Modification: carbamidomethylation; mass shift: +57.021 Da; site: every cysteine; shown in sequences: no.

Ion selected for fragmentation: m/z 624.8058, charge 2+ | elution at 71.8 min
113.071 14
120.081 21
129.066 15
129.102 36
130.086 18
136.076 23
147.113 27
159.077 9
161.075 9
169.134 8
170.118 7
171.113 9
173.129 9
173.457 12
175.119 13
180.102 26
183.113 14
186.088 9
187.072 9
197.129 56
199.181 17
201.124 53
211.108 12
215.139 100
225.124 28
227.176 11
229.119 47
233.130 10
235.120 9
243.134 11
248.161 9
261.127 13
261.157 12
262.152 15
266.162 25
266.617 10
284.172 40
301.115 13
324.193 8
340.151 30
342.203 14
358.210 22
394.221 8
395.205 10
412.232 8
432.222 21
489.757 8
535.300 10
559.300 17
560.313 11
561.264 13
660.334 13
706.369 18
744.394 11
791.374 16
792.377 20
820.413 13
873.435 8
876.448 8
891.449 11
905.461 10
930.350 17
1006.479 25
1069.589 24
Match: EIDANFFQHK (99%)
Matched intensity: 40%
Bonds covered: 8 of 9
Observed mass: 1247.597 Da
Order not shown by the fragments: E1-I2
Fragment matches: 147.113 [y1]; 284.172 [y2]; 412.232 [y3]; 559.300 [y4]; 706.369 [y5]; 820.413 [y6]; 891.449 [y7]; 1006.479 [y8]; 243.134 [b2]; 129.102 [y1-H2O]; 130.086 [y1-NH3]; 266.162 [y2-H2O]; 394.221 [y3-H2O]; 395.205 [y3-NH3]; 225.124 [b2-H2O]; 340.151 [b3-H2O]; 215.139 [a2]; 301.115 [int. DAN]; 120.081 [F immonium]

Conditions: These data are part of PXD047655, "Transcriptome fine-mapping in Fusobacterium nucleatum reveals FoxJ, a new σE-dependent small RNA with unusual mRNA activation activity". The sample was sourced from Fusobacterium nucleatum subsp. nucleatum ATCC 23726. The protein sample was treated with trypsin for digestion. Which instrument and fragmentation? Orbitrap Fusion and HCD.